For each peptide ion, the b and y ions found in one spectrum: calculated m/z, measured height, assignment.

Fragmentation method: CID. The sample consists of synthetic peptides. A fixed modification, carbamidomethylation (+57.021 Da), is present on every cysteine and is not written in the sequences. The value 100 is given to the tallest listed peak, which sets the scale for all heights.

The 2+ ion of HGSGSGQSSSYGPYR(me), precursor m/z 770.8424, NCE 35
282.120 5 b3
339.141 3 b4
352.198 1 y2
393.162 2 b9^2
426.173 10 b5
449.251 13 y3
465.719 2 y8^2
483.195 7 b6
506.272 48 y4
529.749 1 y9^2
546.721 3 b12^2
595.247 2 b13^2
601.775 2 y11^2
611.253 21 b7
630.286 3 y12^2
669.336 28 y5
673.802 9 y13^2
676.779 1 b14^2
698.285 14 b8
702.313 40 y14^2
756.367 31 y6
785.317 5 b9
843.400 39 y7
872.349 8 b10
930.432 72 y8
1035.413 19 b11
1058.490 16 y9
1092.434 17 b12
1115.512 38 y10
1189.487 1 b13
1202.544 16 y11
1259.565 59 y12
1346.597 100 y13
1352.550 14 b14
1403.619 47 y14

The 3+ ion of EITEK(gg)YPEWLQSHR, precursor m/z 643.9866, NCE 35
243.134 3 b2
264.138 1 y4^2
312.178 3 y2
320.680 4 y5^2
399.210 14 y3
413.720 26 y6^2
473.224 11 b4
478.241 1 y7^2
527.268 100 y4
608.299 95 y9^2
640.353 3 y5
715.362 1 b5
729.368 44 y10^2
793.889 21 y11^2
826.432 12 y6
844.413 66 y12^2
878.425 4 b6
900.955 4 y13^2
955.474 3 y7
1052.527 7 y8

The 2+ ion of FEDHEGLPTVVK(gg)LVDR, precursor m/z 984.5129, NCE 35
389.214 2 y3
502.298 4 y4
529.204 4 b4
658.247 14 b5
715.268 9 b6
744.436 9 y5
788.944 19 y13^2
828.352 56 b7
843.505 11 y6
846.457 9 y14^2
910.979 1 y15^2
925.405 1 b8
942.573 5 y7
1026.453 2 b9
1043.621 2 y8
1125.521 3 b10
1140.674 100 y9
1224.589 5 b11
1253.758 7 y10
1310.779 31 y11
1439.822 10 y12
1466.727 2 b12
1579.812 1 b13
1678.880 2 b14
1793.907 5 b15

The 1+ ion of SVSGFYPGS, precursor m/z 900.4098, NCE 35
260.124 3 y3
423.187 28 y4
478.230 3 b5
570.256 2 y5
627.277 5 y6
641.293 100 b6
714.309 26 y7
738.346 6 b7
795.367 14 b8

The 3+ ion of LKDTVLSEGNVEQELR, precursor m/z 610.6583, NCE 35
175.119 3 y1
229.634 1 b4^2
242.186 3 b2
288.203 13 y2
337.677 2 y5^2
357.213 2 b3
387.211 6 y6^2
417.246 16 y3
443.748 2 b8^2
444.233 7 y7^2
458.261 2 b4
472.743 8 y8^2
529.280 12 b10^2
537.265 8 y9^2
545.304 43 y4
557.329 21 b5
578.814 13 b11^2
580.781 33 y10^2
637.323 23 y11^2
643.335 10 b12^2
670.413 31 b6
674.347 100 y5
686.857 2 y12^2
707.365 5 b13^2
737.381 2 y13^2
757.445 9 b7
771.886 9 b14^2
773.415 19 y6
794.894 1 y14^2
828.428 5 b15^2
886.488 7 b8
887.458 9 y7
943.509 4 b9
944.480 14 y8
1057.552 9 b10
1073.522 2 y9
1156.621 5 b11
1160.554 1 y10